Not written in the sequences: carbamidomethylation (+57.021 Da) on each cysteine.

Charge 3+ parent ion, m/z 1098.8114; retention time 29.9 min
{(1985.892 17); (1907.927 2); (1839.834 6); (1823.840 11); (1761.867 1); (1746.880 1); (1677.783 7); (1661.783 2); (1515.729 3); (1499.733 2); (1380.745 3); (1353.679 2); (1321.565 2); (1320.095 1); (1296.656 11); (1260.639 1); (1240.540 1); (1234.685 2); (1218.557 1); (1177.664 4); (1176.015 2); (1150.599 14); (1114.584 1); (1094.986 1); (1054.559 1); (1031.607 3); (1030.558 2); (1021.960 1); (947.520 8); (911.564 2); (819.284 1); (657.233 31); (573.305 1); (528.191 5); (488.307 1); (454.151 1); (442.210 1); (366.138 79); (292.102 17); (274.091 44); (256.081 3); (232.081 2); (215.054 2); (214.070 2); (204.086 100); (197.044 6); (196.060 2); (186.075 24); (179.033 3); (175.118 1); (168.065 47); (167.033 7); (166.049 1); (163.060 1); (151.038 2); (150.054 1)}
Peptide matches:
* N[+2344.8674]MTLLVEK isolated at M+2 (0.90)
Theoretical neutral mass: 3291.3832 Da | Matched intensity: 80% | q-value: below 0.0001
Matched peaks: HexNAc-2H2O = 168.07; HexNAc-H2O = 186.08; HexNAc = 204.09; NeuAc-H2O = 274.09; NeuAc = 292.10; HexHexNAc = 366.14; b4-H2O = 442.21; y4 = 488.31; Hex2HexNAc = 528.19; b5 = 573.31; HexHexNAcNeuAc = 657.23; Y0 = 947.52; Y1 = 1150.60; Y1+Fuc = 1296.66; Y2 = 1353.68; Y2+Fuc = 1499.73; Y3 = 1515.73; Y4 = 1677.78; Y5 = 1839.83

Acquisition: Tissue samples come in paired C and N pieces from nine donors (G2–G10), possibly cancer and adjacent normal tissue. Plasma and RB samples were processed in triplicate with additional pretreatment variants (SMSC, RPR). Digest: trypsin. Tandem mass spectra were obtained by HCD.